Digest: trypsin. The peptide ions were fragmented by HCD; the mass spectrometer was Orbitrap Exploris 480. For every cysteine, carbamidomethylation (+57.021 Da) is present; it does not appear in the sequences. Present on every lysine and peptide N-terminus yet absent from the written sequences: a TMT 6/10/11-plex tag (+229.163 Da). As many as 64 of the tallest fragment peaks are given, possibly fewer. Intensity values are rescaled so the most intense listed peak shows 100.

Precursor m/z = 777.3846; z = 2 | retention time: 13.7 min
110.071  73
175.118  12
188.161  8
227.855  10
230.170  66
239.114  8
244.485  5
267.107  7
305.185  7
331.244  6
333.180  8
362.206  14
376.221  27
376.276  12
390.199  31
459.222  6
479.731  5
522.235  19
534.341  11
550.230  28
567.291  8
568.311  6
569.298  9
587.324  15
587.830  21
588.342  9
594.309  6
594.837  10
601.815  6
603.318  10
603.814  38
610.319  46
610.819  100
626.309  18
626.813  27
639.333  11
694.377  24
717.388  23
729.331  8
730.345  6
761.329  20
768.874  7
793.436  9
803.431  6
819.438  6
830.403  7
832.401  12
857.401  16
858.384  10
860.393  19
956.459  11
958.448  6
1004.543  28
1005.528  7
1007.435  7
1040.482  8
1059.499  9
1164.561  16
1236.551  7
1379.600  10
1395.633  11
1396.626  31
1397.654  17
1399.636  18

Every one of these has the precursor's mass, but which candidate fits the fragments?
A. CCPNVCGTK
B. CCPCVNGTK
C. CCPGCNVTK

Choose A, CCPNVCGTK.

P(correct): 99%
Peaks accounted for: tag ion at 230.170, a1 at 362.206, y1 at 376.276, b1 at 390.199, a2 at 522.235, y3 at 534.341, b2 at 550.230, y4 at 694.377, b4 at 761.329, p-NH3++ at 768.874, y5 at 793.436, a5 at 832.401, b5 at 860.393, y7 at 1004.543, y8 at 1164.561